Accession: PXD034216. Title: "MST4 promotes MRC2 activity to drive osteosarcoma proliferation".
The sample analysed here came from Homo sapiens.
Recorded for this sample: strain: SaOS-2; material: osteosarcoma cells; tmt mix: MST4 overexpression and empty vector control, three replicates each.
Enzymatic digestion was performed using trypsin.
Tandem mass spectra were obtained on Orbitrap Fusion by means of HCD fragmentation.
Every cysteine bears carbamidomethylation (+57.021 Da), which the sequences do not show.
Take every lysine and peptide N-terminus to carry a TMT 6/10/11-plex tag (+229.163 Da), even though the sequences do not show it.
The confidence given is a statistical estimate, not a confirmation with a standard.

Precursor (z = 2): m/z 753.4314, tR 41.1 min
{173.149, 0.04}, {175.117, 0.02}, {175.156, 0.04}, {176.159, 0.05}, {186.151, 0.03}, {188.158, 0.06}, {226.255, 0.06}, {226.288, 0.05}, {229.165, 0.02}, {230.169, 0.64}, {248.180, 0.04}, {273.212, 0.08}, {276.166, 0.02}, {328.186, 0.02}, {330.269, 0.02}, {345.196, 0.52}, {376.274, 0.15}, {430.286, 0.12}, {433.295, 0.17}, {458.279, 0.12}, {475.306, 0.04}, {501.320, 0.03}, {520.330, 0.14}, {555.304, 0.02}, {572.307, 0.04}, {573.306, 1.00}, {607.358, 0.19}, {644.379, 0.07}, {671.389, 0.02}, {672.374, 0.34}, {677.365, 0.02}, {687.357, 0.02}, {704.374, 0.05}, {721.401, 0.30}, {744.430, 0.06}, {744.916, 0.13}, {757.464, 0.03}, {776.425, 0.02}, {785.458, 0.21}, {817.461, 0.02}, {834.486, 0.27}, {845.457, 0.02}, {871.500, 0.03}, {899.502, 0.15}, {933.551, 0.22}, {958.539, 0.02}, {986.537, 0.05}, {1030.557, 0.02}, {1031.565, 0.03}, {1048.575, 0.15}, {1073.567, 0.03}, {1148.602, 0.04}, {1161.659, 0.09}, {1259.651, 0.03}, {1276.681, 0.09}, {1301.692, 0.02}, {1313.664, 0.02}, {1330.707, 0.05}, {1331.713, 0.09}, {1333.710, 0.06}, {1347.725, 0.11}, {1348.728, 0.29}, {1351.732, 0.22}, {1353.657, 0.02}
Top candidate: DIDVLNSSGK
Posterior probability: 0.99
PTMs: only the fixed ones; Intensity explained: 74%; Bond coverage: 9 of 9; Protein's organism: Homo sapiens; Order not fixed by the main ion series: none
Marked peaks: b3 at 573.306 | cleaved tag at 230.169 | b1 at 345.196 | b4 at 672.374 | y5 at 721.401 | y6 at 834.486 | y7 at 933.551 | b5 at 785.458 | y4 at 607.358 | y2 at 433.295 | y8 at 1048.575 | b6 at 899.502 | y1 at 376.274 | y3 at 520.330 | precursor-NH3^2 at 744.916 | b2 at 458.279 | a2 at 430.286 | y9 at 1161.659 | a4 at 644.379 | precursor-H2O^2 at 744.430 | b7 at 986.537 | y5-NH3 at 704.374 | b8 at 1073.567 | a5 at 757.464 | a6 at 871.500 | y6-NH3 at 817.461 | int(IDV) at 328.186 | a7 at 958.539